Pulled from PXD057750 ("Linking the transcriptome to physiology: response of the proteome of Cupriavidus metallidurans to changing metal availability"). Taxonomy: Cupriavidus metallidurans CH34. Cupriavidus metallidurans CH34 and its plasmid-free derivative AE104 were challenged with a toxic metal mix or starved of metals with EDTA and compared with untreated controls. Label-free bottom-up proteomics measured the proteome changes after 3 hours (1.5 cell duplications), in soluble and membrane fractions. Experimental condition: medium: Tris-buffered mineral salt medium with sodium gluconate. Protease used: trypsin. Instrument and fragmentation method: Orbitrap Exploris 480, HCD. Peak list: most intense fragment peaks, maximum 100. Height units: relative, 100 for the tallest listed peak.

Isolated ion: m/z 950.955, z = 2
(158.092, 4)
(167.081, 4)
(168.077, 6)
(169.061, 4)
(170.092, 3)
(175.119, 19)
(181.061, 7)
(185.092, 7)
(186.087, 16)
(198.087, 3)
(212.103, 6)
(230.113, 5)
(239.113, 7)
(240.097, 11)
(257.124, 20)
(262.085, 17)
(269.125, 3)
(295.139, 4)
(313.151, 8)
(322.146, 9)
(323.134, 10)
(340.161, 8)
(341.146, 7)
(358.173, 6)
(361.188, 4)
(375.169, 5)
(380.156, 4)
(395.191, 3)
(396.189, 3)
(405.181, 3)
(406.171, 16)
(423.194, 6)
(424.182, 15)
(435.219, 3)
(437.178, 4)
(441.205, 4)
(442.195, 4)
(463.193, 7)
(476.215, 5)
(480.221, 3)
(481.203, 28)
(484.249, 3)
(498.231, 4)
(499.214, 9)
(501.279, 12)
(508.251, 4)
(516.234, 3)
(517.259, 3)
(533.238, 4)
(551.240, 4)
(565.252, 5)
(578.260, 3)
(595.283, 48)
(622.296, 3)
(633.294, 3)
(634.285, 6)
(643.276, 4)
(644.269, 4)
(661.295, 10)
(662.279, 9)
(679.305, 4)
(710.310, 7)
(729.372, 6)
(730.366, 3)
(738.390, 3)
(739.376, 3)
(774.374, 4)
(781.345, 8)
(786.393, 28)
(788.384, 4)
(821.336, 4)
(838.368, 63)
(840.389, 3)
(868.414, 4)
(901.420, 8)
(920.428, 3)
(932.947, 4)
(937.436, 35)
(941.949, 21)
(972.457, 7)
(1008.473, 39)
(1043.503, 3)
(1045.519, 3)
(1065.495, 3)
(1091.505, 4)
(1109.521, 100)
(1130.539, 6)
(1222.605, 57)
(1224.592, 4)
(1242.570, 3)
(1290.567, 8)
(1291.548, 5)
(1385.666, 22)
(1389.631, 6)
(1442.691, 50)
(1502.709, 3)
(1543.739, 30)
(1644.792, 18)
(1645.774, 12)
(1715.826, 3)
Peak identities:
  175.119 y1
  508.251 y4
  595.283 y5
  710.310 y6
  781.345 y7
  838.368 y8
  937.436 y9
  1008.473 y10
  1109.521 y11
  1222.605 y12
  1385.666 y13
  1442.691 y14
  1543.739 y15
  1644.792 y16
  1715.826 y17
  186.087 b2
  257.124 b3
  358.173 b4
  679.305 b7
  578.260 y5-NH3
  821.336 y8-NH3
  1091.505 y11-H2O
  168.077 b2-H2O
  169.061 b2-NH3
  239.113 b3-H2O
  240.097 b3-NH3
  340.161 b4-H2O
  341.146 b4-NH3
  441.205 b5-H2O
  442.195 b5-NH3
  498.231 b6-H2O
  499.214 b6-NH3
  661.295 b7-H2O
  662.279 b7-NH3
  774.374 b8-H2O
  158.092 a2
  941.949 precursor-H2O++
  212.103 internal GAT-H2O
  230.113 internal GAT
Best hit: QGATTGYITAVGADSFGER, probability 0.99
Mods: none
Intensity explained: 65%
Backbone bonds with an ion: 15 of 18
Precursor neutral mass: 1899.895 Da
Order not fixed by the main ion series: Q1-G2, F16-E18